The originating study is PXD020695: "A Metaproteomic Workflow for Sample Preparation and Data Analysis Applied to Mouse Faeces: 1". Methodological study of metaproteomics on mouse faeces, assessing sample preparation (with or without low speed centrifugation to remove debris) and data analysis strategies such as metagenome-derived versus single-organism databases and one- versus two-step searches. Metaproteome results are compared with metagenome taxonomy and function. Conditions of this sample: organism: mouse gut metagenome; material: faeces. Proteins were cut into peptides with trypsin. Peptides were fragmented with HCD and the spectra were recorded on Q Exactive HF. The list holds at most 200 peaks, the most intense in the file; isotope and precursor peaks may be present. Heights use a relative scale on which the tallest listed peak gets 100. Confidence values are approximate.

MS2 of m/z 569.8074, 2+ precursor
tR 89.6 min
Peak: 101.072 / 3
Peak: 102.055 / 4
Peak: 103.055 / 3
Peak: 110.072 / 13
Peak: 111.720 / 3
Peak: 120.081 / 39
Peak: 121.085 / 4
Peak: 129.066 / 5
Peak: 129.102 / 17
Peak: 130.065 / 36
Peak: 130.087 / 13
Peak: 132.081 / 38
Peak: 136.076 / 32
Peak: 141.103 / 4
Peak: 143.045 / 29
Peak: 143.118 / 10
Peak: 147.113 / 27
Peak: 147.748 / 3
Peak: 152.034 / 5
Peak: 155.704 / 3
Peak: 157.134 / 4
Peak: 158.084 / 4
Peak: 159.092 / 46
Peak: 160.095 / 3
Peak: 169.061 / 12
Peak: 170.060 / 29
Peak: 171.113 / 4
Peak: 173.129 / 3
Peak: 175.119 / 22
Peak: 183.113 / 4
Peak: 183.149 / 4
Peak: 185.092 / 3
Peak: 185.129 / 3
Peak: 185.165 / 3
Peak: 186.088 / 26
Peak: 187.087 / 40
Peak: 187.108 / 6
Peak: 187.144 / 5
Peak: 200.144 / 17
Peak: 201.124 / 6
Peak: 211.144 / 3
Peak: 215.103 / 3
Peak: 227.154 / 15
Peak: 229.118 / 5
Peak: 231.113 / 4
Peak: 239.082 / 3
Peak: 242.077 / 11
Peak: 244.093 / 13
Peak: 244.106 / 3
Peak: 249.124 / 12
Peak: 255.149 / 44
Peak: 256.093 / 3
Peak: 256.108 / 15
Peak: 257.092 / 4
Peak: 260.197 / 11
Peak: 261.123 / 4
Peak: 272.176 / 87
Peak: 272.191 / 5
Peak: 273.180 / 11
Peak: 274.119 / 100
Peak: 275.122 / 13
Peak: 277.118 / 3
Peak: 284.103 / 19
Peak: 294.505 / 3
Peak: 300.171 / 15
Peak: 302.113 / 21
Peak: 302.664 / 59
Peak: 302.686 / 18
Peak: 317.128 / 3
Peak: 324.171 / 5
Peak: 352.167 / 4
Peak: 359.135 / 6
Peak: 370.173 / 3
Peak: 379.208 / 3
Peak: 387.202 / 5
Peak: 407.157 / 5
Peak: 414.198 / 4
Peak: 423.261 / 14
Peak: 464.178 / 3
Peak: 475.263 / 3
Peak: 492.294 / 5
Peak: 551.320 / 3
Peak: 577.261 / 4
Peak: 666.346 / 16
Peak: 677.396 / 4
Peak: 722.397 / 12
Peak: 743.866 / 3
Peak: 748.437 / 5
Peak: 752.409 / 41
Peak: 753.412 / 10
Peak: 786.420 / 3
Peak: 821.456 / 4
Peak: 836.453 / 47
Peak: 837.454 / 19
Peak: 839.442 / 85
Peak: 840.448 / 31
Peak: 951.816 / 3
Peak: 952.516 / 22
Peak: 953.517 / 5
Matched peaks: 120.081 = Imm-F; 121.085 = Imm-F iso1; 136.076 = Imm-Y; 159.092 = Imm-W; 160.095 = Imm-W iso1; 175.119 = y1; 272.176 = a2; 273.180 = a2 iso1; 300.171 = b2; 379.208 = y3; 387.202 = b3; 475.263 = y4-NH3; 492.294 = y4; 752.409 = y6; 753.412 = y6 iso1; 839.442 = y7; 840.448 = y7 iso1; 952.516 = y8; 953.517 = y8 iso1
Assignment: WISPYLGFR, 95%
PTMs: none | Explained intensity: 33% | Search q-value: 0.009 | Stretches of unproven order: P4-Y5, G7-F8